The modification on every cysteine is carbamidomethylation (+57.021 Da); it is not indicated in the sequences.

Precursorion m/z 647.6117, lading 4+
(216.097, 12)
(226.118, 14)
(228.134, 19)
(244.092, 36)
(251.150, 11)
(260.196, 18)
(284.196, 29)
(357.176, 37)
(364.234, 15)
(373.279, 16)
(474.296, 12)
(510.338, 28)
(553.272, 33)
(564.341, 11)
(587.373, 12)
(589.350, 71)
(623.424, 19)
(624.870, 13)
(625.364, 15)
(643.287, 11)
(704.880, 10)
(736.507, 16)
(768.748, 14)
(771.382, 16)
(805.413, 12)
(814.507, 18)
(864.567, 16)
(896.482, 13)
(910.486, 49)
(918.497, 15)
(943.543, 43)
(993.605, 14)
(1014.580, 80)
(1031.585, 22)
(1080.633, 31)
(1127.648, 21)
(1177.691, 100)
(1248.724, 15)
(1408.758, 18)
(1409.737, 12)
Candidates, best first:
1) GLINEIKPQSVCAPSEQLLHLIK, 0.99
Calculated monoisotopic mass: 2586.4203 Da | Bond coverage: 13 of 22 | Source protein: Cleavage stimulation factor subunit 1 (CSTF1, Q05048) | Protein positions: 33-55 | Taxon: Homo sapiens | Neutral mass: 2586.418 Da | Residues whose order the peaks leave open: G1-I3, N4-K7, P8-V11, I22-K23
Annotation: 1177.691 = y10, 589.350 = y10++, 910.486 = y16++, 357.176 = int INE, 244.092 = int NE, 1080.633 = y9, 284.196 = b3, 510.338 = y4, 228.134 = int IN, 623.424 = y5, 260.196 = y2, 1408.758 = y12, 864.567 = y7, 373.279 = y3, 736.507 = y6, 1248.724 = y11, 364.234 = int LLH, 226.118 = int PQ, 768.748 = y20+++, 993.605 = y8, 624.870 = y11++, 216.097 = int QS, 643.287 = int PQSVCA, 251.150 = int LH, 704.880 = y12++

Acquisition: This one is from Homo sapiens. Sample conditions: strain: K562; treatment: none (nuclear proteome); extract: nuclear extract, FASP digest; method: label-free, SAX fractionation; fraction: SAX pH 6. The spectra were recorded with HCD fragmentation.